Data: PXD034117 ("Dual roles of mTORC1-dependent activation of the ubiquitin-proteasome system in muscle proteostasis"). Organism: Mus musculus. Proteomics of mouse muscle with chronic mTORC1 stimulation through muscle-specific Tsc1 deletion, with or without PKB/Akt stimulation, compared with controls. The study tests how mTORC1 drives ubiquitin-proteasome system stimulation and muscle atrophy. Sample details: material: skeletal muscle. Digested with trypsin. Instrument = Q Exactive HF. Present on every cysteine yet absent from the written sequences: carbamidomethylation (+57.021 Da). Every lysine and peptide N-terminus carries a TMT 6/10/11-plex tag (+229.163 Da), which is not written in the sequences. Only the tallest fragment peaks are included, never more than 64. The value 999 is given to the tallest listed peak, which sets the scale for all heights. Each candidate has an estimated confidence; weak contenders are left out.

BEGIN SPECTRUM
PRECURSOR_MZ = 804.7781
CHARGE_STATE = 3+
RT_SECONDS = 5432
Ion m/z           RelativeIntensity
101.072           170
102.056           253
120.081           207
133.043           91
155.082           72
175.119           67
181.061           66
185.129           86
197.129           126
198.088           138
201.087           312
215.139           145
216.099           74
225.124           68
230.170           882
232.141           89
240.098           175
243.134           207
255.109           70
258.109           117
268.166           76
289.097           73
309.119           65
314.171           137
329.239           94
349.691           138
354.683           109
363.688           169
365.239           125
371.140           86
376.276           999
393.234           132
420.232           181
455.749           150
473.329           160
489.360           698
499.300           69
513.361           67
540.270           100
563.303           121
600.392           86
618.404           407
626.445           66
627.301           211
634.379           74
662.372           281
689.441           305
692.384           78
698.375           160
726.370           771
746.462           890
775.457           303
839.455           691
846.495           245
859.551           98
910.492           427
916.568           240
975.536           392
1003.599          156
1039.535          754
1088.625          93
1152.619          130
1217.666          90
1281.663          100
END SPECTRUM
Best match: YM[Oxidation]SVIAELEQSGLGAELK (very high, 99%)
Formula: C101[13C]8H180N22[15N]2O34S
Error: +4.2 ppm
Matched intensity: 83%
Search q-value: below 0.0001
Source protein: ATP synthase mitochondrial F1 complex assembly factor 1 (Atpaf1, Q811I0)
Measured neutral mass: 2411.312 Da
Annotated peaks: 376.276 = y1, 746.462 = y5, 230.170 = tag ion, 726.370 = b4, 1039.535 = b7, 489.360 = y2, 839.455 = b5, 910.492 = b6, 618.404 = y3, 975.536 = b7-64, 201.087 = int AE, 689.441 = y4, 775.457 = b5-64, 662.372 = b4-64, 102.056 = imm(E), 846.495 = b6-64, 916.568 = y7, 627.301 = b3, 243.134 = int EL, 240.098 = int EQ-18, 101.072 = imm(Q), 698.375 = a4, 1003.599 = y8, 215.139 = int EL-28, 198.088 = int QS-18, 314.171 = int IAE, 393.234 = b1, 1152.619 = b8, 365.239 = a1, 563.303 = b3-64, 258.109 = int EQ, 1281.663 = b9, 540.270 = b2, 859.551 = y6, 1088.625 = b8-64, 1217.666 = b9-64, 185.129 = int IA, 600.392 = y3-18, 216.099 = int QS, 225.124 = int EL-18